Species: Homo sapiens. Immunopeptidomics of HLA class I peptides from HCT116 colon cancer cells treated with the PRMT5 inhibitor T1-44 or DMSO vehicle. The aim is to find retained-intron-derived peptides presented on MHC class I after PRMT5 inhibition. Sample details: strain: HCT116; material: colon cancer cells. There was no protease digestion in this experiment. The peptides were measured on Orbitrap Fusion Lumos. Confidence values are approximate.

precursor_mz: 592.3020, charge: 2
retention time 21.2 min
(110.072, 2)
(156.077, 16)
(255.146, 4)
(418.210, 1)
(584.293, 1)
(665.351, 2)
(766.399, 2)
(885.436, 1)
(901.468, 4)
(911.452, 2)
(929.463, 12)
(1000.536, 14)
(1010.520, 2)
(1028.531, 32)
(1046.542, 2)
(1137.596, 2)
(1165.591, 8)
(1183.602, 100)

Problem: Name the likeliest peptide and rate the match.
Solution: KRNEHTYVH
ID confidence: very high, 99%

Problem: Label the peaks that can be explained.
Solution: p 1183.602; b8 1028.531; y1 156.077; a8 1000.536; b7 929.463; a7 901.468; y2 255.146; b7-H2O 911.452; b8-H2O 1010.520; b6 766.399; b5 665.351; immonium H 110.072; y3 418.210

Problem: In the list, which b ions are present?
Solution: b5, b6, b7 and b8.

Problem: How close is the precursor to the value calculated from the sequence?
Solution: Theoretical m/z 592.3020; mass error 0.0 ppm.

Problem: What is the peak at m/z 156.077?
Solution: The identity of the m/z 156.077 peak is y1: the last residue (H), charge 1+.